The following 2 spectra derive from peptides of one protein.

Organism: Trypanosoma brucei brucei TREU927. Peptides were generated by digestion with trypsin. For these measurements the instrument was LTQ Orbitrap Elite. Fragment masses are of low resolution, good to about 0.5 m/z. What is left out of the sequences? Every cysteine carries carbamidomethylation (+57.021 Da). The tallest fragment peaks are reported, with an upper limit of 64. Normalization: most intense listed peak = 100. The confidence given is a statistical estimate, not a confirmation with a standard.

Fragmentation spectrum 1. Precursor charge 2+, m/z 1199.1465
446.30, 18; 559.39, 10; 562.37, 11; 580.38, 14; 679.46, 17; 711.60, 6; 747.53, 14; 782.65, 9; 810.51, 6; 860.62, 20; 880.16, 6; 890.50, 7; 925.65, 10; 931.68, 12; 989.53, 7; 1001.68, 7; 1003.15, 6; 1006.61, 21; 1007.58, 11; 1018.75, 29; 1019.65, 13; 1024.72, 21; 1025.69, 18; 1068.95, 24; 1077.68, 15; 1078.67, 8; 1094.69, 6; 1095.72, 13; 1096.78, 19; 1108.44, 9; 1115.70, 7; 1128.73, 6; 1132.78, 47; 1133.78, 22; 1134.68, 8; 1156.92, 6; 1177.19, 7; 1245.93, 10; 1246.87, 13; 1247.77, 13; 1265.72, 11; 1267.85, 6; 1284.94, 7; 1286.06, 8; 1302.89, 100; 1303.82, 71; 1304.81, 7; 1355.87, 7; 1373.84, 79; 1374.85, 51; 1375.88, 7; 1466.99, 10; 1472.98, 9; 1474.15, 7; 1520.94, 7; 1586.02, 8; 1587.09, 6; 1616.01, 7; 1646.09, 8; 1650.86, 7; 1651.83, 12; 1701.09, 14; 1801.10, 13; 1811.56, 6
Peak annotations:
- 446.30: y4
- 559.39: y5 +L
- 747.53: y7 +ST
- 860.62: y8 +L
- 931.68: y9 +A
- 1018.75: y10 +S
- 1132.78: y11 +N
- 1245.93: y12 +L
- 1302.89: y13 +G
- 1373.84: y14 +A
- 1472.98: y15 +V
- 1586.02: y16 +L
- 1701.09: y17 +D
- 925.65: b9
- 1024.72: b10 +V
- 1095.72: b11 +A
- 1265.72: b13 +GL
- 1466.99: b15 +NS
- 1650.86: b17 +AL
- 1001.68: y10-NH3
- 1115.70: y11-NH3
- 1284.94: y13-H2O
- 1355.87: y14-H2O
- 1068.95: y22-H2O++
- 580.38: b6-H2O
- 679.46: b7-H2O
- 1006.61: b10-H2O
- 1077.68: b11-H2O
- 1520.94: b16-NH3
- 1019.65: y10 iso1
- 1133.78: y11 iso1
- 1303.82: y13 iso1
- 1374.85: y14 iso1
- 1474.15: y15 iso1
- 1587.09: y16 iso1
Ranking:
1. ENPASVVDLVAGLNSALSTLEAVK [almost certain, 99%]

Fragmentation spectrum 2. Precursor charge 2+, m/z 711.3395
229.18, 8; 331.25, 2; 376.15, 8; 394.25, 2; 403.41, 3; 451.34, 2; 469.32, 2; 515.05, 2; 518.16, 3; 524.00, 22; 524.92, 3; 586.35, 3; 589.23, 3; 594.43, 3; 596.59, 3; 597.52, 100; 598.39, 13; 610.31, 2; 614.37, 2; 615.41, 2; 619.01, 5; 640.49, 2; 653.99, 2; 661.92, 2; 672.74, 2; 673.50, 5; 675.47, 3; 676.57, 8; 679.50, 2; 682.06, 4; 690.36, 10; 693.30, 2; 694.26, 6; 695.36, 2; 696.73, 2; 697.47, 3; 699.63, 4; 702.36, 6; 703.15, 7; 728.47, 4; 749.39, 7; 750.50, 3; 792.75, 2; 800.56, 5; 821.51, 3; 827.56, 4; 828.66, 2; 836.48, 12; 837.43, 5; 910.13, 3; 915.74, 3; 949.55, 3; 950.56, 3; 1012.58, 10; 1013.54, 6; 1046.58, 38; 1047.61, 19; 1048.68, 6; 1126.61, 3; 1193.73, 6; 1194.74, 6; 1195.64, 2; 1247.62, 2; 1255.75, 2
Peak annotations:
- 403.41: y3 +EVR
- 749.39: y6 +CAD
- 836.48: y7 +S
- 949.55: y8 +I
- 1046.58: y9 +P
- 524.00: y9++
- 1193.73: y10 +F
- 597.52: y10++
- 229.18: b2 +VE
- 376.15: b3 +F
- 586.35: b5 +PI
- 673.50: b6 +S
- 1247.62: b11
- 750.50: y6 iso1
- 837.43: y7 iso1
- 1047.61: y9 iso1
Ranking:
1. VEFPISCADEVR [almost certain, 99%]

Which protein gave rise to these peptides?
3-hydroxyacyl-CoA dehydrogenase C-terminal domain-containing protein (Tb10.6k15.1930, Q38AB1).

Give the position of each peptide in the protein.
ENPASVVDLVAGLNSALSTLEAVK (259-282), VEFPISCADEVR (361-372).

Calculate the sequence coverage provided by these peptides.
4%, that is 36 of 885 residues.